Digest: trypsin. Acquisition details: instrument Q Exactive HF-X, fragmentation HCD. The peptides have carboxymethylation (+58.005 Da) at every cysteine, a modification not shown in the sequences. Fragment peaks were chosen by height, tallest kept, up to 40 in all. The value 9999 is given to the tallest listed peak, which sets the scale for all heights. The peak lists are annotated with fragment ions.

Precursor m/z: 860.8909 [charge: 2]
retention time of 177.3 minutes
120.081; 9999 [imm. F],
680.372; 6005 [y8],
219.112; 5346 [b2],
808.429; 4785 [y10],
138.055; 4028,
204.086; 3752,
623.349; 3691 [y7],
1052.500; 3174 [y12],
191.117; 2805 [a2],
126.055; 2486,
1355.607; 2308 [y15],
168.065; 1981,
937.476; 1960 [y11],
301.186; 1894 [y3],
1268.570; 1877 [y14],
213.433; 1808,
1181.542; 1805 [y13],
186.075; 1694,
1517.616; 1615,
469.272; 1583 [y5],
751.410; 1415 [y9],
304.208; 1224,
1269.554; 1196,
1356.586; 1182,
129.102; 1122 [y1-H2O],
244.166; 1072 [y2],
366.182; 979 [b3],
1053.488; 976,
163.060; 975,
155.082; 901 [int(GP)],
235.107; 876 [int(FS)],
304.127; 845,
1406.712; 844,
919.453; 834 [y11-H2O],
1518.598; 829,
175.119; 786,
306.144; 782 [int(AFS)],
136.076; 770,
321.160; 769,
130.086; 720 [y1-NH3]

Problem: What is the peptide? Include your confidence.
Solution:
1) FAFSSEDEGAGPGPAGPK (confidence 99%)

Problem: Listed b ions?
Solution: b2 and b3.

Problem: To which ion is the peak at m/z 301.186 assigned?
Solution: At m/z 301.186 the ion is y3, which denotes the last 3 residues (GPK), charge 1+.